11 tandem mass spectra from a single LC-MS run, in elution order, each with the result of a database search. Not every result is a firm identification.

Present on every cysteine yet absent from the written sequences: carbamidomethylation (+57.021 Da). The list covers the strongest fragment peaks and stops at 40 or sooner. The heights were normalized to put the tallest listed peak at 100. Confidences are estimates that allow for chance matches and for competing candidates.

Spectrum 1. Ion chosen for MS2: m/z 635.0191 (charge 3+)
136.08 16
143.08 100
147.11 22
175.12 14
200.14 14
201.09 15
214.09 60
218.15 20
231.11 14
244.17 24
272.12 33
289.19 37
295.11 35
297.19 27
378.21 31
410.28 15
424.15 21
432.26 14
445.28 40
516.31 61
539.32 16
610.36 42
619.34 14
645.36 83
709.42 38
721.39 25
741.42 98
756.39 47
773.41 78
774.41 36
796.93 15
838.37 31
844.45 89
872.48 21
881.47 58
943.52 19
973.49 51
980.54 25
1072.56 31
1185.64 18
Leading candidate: unassigned

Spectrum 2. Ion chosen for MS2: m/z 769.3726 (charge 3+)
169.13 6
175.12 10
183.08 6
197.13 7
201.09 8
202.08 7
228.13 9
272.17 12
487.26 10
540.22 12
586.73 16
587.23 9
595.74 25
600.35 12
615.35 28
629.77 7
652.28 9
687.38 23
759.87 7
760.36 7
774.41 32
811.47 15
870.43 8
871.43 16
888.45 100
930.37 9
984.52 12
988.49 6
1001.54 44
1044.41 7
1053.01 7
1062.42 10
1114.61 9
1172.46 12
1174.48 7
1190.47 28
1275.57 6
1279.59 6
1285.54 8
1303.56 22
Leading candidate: EAESERMDNQLINSSLNTPR with an M+2 precursor (prob. 99%)
Mods: none | Elemental formula: C92H154N30O37S | Matched intensity: 78%
What each peak is: 175.12 (y1) | 272.17 (y2) | 487.26 (y4) | 600.35 (y5) | 687.38 (y6) | 774.41 (y7) | 888.45 (y8) | 1001.54 (y9) | 1114.61 (y10) | 201.09 (b2) | 1062.42 (b9) | 1190.47 (b10) | 595.74 (b10(2+)) | 1303.56 (b11) | 652.28 (b11(2+)) | 871.43 (y8-17) | 984.52 (y9-17) | 183.08 (b2-18) | 1044.41 (b9-18) | 1172.46 (b10-18) | 586.73 (b10-18(2+)) | 587.23 (b10-17(2+)) | 1285.54 (b11-18) | 1275.57 (a11) | 202.08 (internal NS) | 228.13 (internal IN)

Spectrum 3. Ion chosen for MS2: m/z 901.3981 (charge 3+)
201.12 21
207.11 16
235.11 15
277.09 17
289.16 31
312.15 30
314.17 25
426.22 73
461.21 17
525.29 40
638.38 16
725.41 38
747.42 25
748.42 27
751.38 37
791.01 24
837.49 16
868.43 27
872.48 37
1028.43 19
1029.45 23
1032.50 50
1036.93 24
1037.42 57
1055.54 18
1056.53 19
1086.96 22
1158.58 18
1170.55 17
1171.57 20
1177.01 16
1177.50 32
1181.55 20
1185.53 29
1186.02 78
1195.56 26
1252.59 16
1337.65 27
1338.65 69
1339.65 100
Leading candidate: ISEPTVCTNCN[Deamidated]NNYCFSLVHNR with an M+2 precursor (prob. 25%); else ISEPTVCTN[Deamidated]CNNNYCFSLVHNR with an M+2 precursor (prob. 25%); else ISEPTVCTNCNNN[Deamidated]YCFSLVHNR with an M+2 precursor (prob. 20%); else ISEPTVCTNCNN[Deamidated]NYCFSLVHNR with an M+2 precursor (prob. 20%)
What each peak is (best match): 289.16 (y2) | 426.22 (y3) | 525.29 (y4) | 638.38 (y5) | 725.41 (y6) | 872.48 (y7) | 1032.50 (y8) | 1195.56 (y9) | 1037.42 (y16(2+)) | 1086.96 (y17(2+)) | 1186.02 (y19(2+)) | 791.01 (y19(3+)) | 201.12 (b2) | 1028.43 (y16-18(2+)) | 1177.01 (y19-18(2+)) | 1177.50 (y19-17(2+)) | 312.15 (b3-18) | 207.11 (internal FS-28) | 235.11 (internal FS)

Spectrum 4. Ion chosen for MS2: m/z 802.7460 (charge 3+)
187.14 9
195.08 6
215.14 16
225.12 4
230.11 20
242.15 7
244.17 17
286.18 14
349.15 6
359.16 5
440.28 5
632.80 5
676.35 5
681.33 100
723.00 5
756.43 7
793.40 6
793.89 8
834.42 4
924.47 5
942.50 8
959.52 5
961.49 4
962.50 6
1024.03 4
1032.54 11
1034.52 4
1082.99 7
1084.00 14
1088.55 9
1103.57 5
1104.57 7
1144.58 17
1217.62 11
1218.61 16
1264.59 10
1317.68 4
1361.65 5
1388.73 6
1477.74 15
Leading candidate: TQEEALQKPYQFWSTQPVPK with an M+1 precursor (prob. 90%)
Mods: none | Elemental formula: C111H165N27O33 | Matched intensity: 29%
What each peak is: 244.17 (y2) | 440.28 (y4) | 756.43 (y7) | 942.50 (y8) | 1217.62 (y10) | 1477.74 (y12) | 959.52 (y16(2+)) | 1024.03 (y17(2+)) | 1088.55 (y18(2+)) | 230.11 (b2) | 359.16 (b3) | 1218.61 (y10 isotope)

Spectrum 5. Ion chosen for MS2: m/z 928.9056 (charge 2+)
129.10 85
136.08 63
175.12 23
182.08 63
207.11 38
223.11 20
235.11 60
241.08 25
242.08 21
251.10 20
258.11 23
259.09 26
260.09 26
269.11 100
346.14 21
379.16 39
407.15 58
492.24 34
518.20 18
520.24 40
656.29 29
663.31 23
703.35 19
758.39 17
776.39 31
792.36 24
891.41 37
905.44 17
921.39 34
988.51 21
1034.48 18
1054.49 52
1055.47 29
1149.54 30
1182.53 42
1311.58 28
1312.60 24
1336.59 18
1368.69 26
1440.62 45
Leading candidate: GSDFIKQDYQEEFSY with an M+1 precursor (prob. 99%)
Mods: none | Elemental formula: C84H114N18O30 | Matched intensity: 66%
What each peak is: 182.08 (y1) | 269.11 (y2) | 260.09 (b3) | 407.15 (b4) | 520.24 (b5) | 776.39 (b7) | 891.41 (b8) | 1054.49 (b9) | 1182.53 (b10) | 1311.58 (b11) | 656.29 (b11(2+)) | 1440.62 (b12) | 251.10 (y2-18) | 242.08 (b3-18) | 379.16 (a4) | 492.24 (a5) | 207.11 (internal FS-28) | 235.11 (internal FS) | 241.08 (internal EE-18) | 258.11 (internal QE) | 259.09 (internal EE) | 136.08 (immonium Y)

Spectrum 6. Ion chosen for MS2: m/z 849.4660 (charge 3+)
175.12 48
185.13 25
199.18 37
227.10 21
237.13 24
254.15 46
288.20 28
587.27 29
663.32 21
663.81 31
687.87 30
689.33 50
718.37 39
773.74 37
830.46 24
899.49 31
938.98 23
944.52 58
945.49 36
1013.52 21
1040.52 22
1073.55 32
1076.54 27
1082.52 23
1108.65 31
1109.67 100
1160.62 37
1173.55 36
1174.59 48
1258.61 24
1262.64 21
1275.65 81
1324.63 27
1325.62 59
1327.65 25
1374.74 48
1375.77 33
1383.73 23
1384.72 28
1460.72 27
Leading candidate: LLPAFQTETGIPHSLINLHTGASK with an M+1 precursor (prob. 40%); else ILSLEIEDLDLETNRDYILIR (prob. 15%); else something else (prob. 45%)
More than one peptide fits the precursor and some of the fragments.
What each peak is (best match): 1374.74 (y13) | 687.87 (y13(2+)) | 773.74 (y22(3+)) | 1040.52 (b10-18) | 199.18 (a2)

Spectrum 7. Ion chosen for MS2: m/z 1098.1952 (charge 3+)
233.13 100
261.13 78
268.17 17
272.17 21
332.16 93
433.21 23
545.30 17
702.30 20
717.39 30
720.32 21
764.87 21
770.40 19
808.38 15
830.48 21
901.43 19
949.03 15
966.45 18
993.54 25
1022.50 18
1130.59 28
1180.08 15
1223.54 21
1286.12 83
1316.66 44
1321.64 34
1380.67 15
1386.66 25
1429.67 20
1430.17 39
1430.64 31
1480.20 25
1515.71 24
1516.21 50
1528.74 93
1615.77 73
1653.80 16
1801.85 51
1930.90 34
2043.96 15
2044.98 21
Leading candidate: M[Oxidation]IATSEAPDTTLLEWSPDGEHYITATTAPR with an M+2 precursor (prob. 99%)
Mods: oxidation on M1 | Elemental formula: C143H220N36O51S | Matched intensity: 88%
What each peak is: 272.17 (y2) | 545.30 (y5) | 717.39 (y7) | 830.48 (y8) | 993.54 (y9) | 1130.59 (y10) | 1316.66 (y12) | 1528.74 (y14) | 764.87 (y14(2+)) | 1615.77 (y15) | 808.38 (y15(2+)) | 1801.85 (y16) | 901.43 (y16(2+)) | 1930.90 (y17) | 2043.96 (y18) | 1022.50 (y18(2+)) | 1180.08 (y21(2+)) | 1286.12 (y23(2+)) | 1321.64 (y24(2+)) | 1429.67 (y26(2+)) | 1480.20 (y27(2+)) | 1515.71 (y28(2+)) | 261.13 (b2) | 332.16 (b3) | 433.21 (b4) | 720.32 (b7) | 268.17 (b3-64) | 702.30 (b7-18) | 233.13 (a2) | 1430.17 (y26(2+) isotope) | 1516.21 (y28(2+) isotope) | 2044.98 (y18 isotope)

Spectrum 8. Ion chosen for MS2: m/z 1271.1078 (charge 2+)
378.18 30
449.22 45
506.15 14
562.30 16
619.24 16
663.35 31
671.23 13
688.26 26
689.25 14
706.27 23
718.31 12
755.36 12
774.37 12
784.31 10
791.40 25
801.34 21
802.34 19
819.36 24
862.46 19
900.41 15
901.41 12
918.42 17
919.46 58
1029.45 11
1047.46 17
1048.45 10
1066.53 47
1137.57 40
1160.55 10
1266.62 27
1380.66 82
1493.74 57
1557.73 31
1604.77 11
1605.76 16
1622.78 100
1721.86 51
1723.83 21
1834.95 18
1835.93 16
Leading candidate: SLNDM[Oxidation]ELVEINEAFGAQTLACAK with an M+1 precursor (prob. 99%)
Mods: oxidation on M5 | Elemental formula: C107H174N28O39S2 | Matched intensity: 86%
What each peak is: 378.18 (y3) | 449.22 (y4) | 562.30 (y5) | 663.35 (y6) | 919.46 (y9) | 1066.53 (y10) | 1137.57 (y11) | 1266.62 (y12) | 1380.66 (y13) | 1493.74 (y14) | 1622.78 (y15) | 1721.86 (y16) | 1834.95 (y17) | 706.27 (b6) | 819.36 (b7) | 918.42 (b8) | 1047.46 (b9) | 1160.55 (b10) | 774.37 (y7-17) | 1604.77 (y15-18) | 1605.76 (y15-17) | 688.26 (b6-18) | 689.25 (b6-17) | 755.36 (b7-64) | 801.34 (b7-18) | 802.34 (b7-17) | 900.41 (b8-18) | 901.41 (b8-17) | 1029.45 (b9-18) | 1557.73 (b14-64) | 506.15 (internal NDM[Oxidation]E)

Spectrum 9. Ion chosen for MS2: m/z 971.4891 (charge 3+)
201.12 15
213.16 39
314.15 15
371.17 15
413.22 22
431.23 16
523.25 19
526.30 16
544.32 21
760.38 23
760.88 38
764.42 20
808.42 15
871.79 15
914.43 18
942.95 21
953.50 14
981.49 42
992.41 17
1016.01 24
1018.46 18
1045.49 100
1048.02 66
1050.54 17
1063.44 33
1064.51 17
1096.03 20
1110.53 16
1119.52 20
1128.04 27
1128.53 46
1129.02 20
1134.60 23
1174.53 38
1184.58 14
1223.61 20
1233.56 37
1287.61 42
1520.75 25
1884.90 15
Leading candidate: IVMSLLCPIGPESNILEPNEM[Oxidation]FVHR with an M+1 precursor (prob. 90%)
Mods: oxidation on M21 | Elemental formula: C128H207N33O38S3 | Matched intensity: 65%
What each peak is: 1045.49 (y8) | 523.25 (y8(2+)) | 1174.53 (y9) | 1287.61 (y10) | 914.43 (y15(2+)) | 1884.90 (y16) | 942.95 (y16(2+)) | 1048.02 (y18(2+)) | 1128.04 (y19(2+)) | 1184.58 (y20(2+)) | 213.16 (b2) | 431.23 (b4) | 544.32 (b5) | 981.49 (y8-64) | 1110.53 (y9-64) | 1016.01 (y18-64(2+)) | 1096.03 (y19-64(2+)) | 1119.52 (y19-17(2+)) | 413.22 (b4-18) | 526.30 (b5-18) | 201.12 (internal SL) | 371.17 (internal LCP) | 1128.53 (y19(2+) isotope)

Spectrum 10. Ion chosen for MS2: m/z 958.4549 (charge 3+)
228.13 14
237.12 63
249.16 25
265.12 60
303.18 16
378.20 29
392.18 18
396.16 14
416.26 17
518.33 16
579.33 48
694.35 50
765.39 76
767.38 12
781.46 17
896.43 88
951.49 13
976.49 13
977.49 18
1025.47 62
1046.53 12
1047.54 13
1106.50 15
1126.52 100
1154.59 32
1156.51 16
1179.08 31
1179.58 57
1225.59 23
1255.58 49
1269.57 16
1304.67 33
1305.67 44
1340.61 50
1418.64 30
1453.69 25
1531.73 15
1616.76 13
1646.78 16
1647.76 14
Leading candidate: TYLYENEDKVYIDVTEMADYLQR with an M+2 precursor (prob. 99%)
Mods: none | Elemental formula: C128H191N29O44S | Matched intensity: 66%
What each peak is: 303.18 (y2) | 416.26 (y3) | 579.33 (y4) | 694.35 (y5) | 765.39 (y6) | 896.43 (y7) | 1025.47 (y8) | 1126.52 (y9) | 1225.59 (y10) | 1340.61 (y11) | 1453.69 (y12) | 1616.76 (y13) | 265.12 (b2) | 378.20 (b3) | 1156.51 (b9) | 1255.58 (b10) | 1418.64 (b11) | 1531.73 (b12) | 237.12 (a2) | 392.18 (internal YID)

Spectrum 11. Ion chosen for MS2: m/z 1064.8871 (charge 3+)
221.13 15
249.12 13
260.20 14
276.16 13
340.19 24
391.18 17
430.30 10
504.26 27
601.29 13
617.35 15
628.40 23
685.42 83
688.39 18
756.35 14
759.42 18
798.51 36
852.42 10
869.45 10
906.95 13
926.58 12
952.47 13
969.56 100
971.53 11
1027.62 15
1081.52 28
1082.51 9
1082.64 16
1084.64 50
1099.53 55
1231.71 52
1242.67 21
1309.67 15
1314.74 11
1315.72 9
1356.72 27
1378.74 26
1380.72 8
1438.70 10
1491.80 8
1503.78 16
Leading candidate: SPITQNDLTEPIEFNLM[Oxidation]FGTQIGPTGLIK with an M+2 precursor (prob. 98%)
Mods: oxidation on M17 | Elemental formula: C143H228N34O46S | Matched intensity: 62%
What each peak is: 260.20 (y2) | 430.30 (y4) | 628.40 (y6) | 685.42 (y7) | 798.51 (y8) | 926.58 (y9) | 1027.62 (y10) | 1084.64 (y11) | 1231.71 (y12) | 1378.74 (y13) | 1491.80 (y14) | 1503.78 (y27(2+)) | 756.35 (b7) | 869.45 (b8) | 1099.53 (b10) | 1309.67 (b12) | 1438.70 (b13) | 1314.74 (y13-64) | 852.42 (b8-17) | 952.47 (b9-18) | 1081.52 (b10-18) | 1082.51 (b10-17) | 340.19 (internal EPI) | 601.29 (internal PIEFN)

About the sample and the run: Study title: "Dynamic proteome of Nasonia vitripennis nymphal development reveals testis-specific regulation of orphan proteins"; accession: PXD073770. The sample originates from Nasonia vitripennis. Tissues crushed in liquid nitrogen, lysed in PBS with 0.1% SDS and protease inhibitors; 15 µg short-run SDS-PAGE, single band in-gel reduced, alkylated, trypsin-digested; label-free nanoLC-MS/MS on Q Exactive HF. Enzyme used for proteolysis: trypsin. The peptides were measured on Q Exactive HF.